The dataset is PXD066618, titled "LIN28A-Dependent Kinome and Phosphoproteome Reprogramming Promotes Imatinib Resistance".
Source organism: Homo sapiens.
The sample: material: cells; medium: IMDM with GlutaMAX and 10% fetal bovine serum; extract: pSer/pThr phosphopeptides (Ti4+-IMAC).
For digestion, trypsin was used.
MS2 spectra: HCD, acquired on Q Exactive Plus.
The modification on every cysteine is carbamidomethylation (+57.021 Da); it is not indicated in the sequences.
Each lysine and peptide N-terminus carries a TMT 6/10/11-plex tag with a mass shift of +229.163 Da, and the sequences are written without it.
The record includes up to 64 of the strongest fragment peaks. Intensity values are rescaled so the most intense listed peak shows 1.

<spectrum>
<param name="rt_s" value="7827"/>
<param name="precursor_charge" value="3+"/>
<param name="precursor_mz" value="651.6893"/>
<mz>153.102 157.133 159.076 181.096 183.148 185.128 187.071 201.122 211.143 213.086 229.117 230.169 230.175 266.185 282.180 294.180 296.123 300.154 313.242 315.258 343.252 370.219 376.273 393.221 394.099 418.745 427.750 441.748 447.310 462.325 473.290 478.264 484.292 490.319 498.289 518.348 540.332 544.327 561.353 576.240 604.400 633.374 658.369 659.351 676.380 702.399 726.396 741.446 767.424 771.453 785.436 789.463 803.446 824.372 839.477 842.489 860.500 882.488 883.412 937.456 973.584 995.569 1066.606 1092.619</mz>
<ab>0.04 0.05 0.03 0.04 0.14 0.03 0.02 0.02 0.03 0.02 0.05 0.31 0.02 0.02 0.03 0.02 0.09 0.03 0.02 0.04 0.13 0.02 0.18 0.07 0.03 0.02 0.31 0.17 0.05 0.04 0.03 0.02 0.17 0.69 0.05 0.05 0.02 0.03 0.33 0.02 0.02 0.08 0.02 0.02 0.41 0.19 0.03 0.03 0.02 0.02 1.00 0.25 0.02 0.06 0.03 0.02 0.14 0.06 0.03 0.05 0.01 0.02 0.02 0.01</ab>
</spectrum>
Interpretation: LFPDT(ph)PLALDANK - probable
Monoisotopic mass: 1952.0426 Da | Precursor mass error: +1.8 ppm | Share of listed intensity explained: 74% | Bond coverage: 10 of 12 | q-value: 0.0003 | Protein's organism: Homo sapiens | Measured neutral mass: 1952.046 Da
Peak annotations: internal-LA-CO at 157.133, internal-DA-CO at 159.076, internal-PL-CO at 183.148, internal-LA at 185.128, internal-DA at 187.071, internal-LD-CO at 201.122, internal-PL at 211.143, internal-PD at 213.086, internal-LD at 229.117, cleaved tag at 230.169, internal-PLA at 282.180, internal-ALD at 300.154, a1 at 315.258, b1 at 343.252, y1 at 376.273, internal-PDT(ph) at 394.099, a2 at 462.325, y2-NH3 at 473.290, b2 at 490.319, y3-NH3 at 544.327, y3 at 561.353, y4-H2O at 658.369, y4-NH3 at 659.351, y4 at 676.380, b4 at 702.399, y5-H2O at 771.453, b5-H3PO4 at 785.436, y5 at 789.463, y6-H2O at 842.489, y6 at 860.500, b6-H3PO4 at 882.488, b5 at 883.412, y7 at 973.584, b7-H3PO4 at 995.569, b8-H3PO4 at 1066.606